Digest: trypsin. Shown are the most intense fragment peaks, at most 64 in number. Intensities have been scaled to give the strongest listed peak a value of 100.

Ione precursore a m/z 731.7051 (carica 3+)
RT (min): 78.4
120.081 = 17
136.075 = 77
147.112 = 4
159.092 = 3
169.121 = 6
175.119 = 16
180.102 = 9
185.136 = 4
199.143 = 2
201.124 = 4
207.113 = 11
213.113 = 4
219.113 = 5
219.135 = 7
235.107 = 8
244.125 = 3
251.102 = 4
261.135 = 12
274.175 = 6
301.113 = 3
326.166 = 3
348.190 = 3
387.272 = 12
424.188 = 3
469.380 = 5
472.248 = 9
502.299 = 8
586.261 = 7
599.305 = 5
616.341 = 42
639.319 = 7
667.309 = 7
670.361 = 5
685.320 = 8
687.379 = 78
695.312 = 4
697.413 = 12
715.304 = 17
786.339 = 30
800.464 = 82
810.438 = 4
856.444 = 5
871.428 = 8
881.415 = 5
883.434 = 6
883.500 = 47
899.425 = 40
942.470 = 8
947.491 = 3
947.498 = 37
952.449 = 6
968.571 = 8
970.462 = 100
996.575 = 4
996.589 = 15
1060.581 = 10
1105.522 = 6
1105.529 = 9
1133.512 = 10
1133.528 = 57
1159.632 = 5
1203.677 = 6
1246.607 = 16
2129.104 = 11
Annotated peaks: 120.08 (imm(F)), 136.08 (imm(Y)), 175.12 (y1), 207.11 (a2), 235.11 (b2), 301.11 (int AND), 348.19 (int LAY), 387.27 (y3), 424.19 (int YLM(+15.99)), 502.30 (y4), 586.26 (b5), 616.34 (y5), 687.38 (y6), 715.30 (b6), 786.34 (b7), 800.46 (y7), 871.43 (a8), 881.42 (b8-H2O), 883.50 (y8-CH4SO), 899.43 (b8), 942.47 (a9), 947.50 (y8), 952.45 (b9-H2O), 970.46 (b9), 996.59 (y9-CH4SO), 1060.58 (y9), 1105.53 (a10), 1133.53 (b10), 1246.61 (b11)
Possible sequences:
- SFVDHEALAYLM(+15.99)LANDLVR (0.99)
Modified residues: oxidation on M12
Calculated mass: 2192.0936 Da
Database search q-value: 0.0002
Observed mass: 2192.093 Da